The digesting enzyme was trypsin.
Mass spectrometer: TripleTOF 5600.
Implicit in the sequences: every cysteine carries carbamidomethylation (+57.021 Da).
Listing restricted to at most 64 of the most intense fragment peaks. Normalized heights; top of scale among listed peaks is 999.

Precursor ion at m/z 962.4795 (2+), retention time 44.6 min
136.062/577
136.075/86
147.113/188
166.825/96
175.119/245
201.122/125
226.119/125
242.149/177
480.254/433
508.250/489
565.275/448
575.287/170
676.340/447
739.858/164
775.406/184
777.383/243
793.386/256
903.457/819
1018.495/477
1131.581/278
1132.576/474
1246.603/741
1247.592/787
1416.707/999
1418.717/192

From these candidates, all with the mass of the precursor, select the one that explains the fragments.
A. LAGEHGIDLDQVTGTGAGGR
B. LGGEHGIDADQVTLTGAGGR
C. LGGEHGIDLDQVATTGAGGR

The answer is A.

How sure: confident, 99%
Matched peaks:
- y(1), 175.119
- y(7), 575.287
- y(8), 676.340
- y(9), 775.406
- y(10), 903.457
- y(11), 1018.495
- y(12), 1131.581
- y(13), 1246.603
- y(15), 1416.707
- y(16)++, 777.383
- b(3), 242.149
- b(5), 508.250
- b(6), 565.275
- b(8), 793.386
- a(5), 480.254
- internal VT, 201.122